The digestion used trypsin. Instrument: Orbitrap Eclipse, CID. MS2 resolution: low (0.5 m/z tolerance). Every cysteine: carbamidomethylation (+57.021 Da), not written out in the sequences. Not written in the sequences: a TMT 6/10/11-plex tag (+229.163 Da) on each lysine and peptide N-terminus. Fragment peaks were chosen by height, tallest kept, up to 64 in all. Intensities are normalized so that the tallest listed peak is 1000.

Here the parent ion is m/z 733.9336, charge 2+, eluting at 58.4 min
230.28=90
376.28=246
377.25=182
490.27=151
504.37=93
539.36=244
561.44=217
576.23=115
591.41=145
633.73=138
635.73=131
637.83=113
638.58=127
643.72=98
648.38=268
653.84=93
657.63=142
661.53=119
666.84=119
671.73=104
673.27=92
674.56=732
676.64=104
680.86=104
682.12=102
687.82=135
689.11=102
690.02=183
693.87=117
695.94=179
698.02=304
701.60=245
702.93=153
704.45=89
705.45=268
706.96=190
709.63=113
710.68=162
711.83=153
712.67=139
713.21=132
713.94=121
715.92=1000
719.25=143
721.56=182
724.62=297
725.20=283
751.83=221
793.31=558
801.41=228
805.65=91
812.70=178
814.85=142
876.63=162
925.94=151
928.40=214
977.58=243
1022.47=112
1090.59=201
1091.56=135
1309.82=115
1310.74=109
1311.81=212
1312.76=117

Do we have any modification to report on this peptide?
No, none to report.

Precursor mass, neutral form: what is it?
1465.853 Da, found by subtracting 1.00728 from the m/z and multiplying the difference by 2.

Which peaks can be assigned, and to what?
y4 at 674.56, b5 at 793.31, p-H2O^2+ at 725.20, y1 at 376.28, y7 at 977.58, y3 at 561.44, y8 at 1090.59, y6 at 876.63, b2 at 490.27, b3 at 591.41, y2 at 504.37

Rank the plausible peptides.
FLTSDLGQK
Posterior probability: 99%

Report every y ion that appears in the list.
y1, y2, y3, y4, y6, y7 and y8.

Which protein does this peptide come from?
Small subunit processome component 20 homolog (Utp20, Q5XG71), residues 2520 to 2528.

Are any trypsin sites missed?
No missed sites.